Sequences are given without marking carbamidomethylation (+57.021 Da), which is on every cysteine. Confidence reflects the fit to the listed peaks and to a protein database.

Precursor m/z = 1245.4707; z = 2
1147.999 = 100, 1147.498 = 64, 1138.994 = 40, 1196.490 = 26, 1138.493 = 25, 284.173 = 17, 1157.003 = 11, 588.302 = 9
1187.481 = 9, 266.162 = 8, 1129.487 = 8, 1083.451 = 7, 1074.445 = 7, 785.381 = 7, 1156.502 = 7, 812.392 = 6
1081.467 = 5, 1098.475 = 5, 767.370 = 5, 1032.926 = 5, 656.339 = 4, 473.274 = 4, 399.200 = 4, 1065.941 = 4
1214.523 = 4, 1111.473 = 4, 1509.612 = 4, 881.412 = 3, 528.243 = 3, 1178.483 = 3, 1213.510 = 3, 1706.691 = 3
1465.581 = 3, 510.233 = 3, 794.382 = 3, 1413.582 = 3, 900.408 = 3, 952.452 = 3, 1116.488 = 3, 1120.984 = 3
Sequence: TKKDDSHS(ph)AEDS(ph)EDEKEDHK (0.90); else TKKDDS(ph)HSAEDS(ph)EDEKEDHK (0.10)
The peaks do not settle the modification site.
Mods: phosphorylation on S8 and phosphorylation on S12
Calculated mass: 2488.9269 Da
Precursor error: -0.0 ppm
Bond coverage: 9 of 19
Observed mass: 2488.927 Da
Residues the ladder does not order: T1-D4, S6-H7, S8-E13, H19-K20
Identified fragments, taking the likeliest candidate: 266.162 is y2-H2O | 284.173 is y2 | 399.200 is y3 | 473.274 is b4 | 510.233 is y4-H2O | 528.243 is y4 | 588.302 is b5 | 656.339 is y5 | 767.370 is y6-H2O | 785.381 is y6 | 794.382 is b7-H2O | 812.392 is b7 | 881.412 is b8-H3PO4 | 900.408 is y7 | 952.452 is b9-H3PO4 | 1098.475 is y9-H3PO4 | 1213.510 is y10-H3PO4 | 1214.523 is y10-H3PO4 13C | 1413.582 is y12-H3PO4

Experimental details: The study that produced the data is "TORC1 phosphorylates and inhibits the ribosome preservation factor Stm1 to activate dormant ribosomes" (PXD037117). Species listed for the study: Saccharomyces cerevisiae and Homo sapiens. Sample details: extract: phosphopeptides (Fe(III)-IMAC enrichment). Instrument | Orbitrap Fusion Lumos.